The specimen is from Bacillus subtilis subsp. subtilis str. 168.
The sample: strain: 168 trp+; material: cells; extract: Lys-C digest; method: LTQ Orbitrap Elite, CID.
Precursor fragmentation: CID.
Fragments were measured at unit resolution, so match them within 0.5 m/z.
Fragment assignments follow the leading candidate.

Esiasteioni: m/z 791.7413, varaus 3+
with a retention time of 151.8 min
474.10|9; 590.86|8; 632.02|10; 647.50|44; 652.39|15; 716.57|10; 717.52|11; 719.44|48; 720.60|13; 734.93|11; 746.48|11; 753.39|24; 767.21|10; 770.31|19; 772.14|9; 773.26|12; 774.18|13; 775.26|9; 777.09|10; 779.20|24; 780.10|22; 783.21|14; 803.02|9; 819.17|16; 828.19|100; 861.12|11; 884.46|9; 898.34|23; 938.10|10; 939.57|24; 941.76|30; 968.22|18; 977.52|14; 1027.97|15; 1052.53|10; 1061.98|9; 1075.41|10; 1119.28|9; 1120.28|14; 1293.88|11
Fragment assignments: 652.39 y6, 753.39 y7, 939.57 y8, 1293.88 y12, 647.50 y12(2+), 828.19 y15(2+), 884.46 y16(2+), 941.76 y17(2+), 719.44 b6, 819.17 y15-H2O(2+), 968.22 y18-H2O(2+), 1052.53 y9 or a9, 720.60 b6+i
Shortlist:
* (+43.01)-LYTANIPTYPSGLWTFTIGSK (leaning)